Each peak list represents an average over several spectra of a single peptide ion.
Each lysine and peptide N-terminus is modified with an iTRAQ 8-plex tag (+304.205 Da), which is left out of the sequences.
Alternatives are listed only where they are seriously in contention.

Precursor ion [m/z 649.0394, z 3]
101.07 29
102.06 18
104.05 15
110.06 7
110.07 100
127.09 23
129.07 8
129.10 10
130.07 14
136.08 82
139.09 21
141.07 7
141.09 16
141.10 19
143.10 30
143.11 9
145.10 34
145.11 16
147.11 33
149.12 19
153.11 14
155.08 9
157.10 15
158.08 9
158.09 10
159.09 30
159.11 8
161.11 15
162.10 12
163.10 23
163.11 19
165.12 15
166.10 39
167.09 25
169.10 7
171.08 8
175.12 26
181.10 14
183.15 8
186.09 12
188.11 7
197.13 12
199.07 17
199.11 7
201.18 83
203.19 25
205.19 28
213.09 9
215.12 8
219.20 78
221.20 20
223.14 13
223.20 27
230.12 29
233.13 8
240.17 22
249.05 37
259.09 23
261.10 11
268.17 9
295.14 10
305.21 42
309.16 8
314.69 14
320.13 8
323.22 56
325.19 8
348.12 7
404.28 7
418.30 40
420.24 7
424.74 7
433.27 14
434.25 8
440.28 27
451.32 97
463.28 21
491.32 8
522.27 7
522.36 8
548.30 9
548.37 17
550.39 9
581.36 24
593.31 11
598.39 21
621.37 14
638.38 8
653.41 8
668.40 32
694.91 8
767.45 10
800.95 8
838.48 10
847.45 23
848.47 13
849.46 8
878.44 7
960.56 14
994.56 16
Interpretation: IYSPTQLANAMK, 99%
Calculated monoisotopic mass: 1944.0964 Da
Interpreted peaks: {"101.07": "immonium Q", "104.05": "immonium M", "136.08": "immonium Y", "305.21": "tag ion", "418.30": "b1", "451.32": "y1", "581.36": "b2", "653.41": "y3", "668.40": "b3", "767.45": "y4", "838.48": "y5", "848.47": "b5-H2O", "994.56": "b6"}

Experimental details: Biological source: Escherichia coli. Fragment ions were generated by HCD.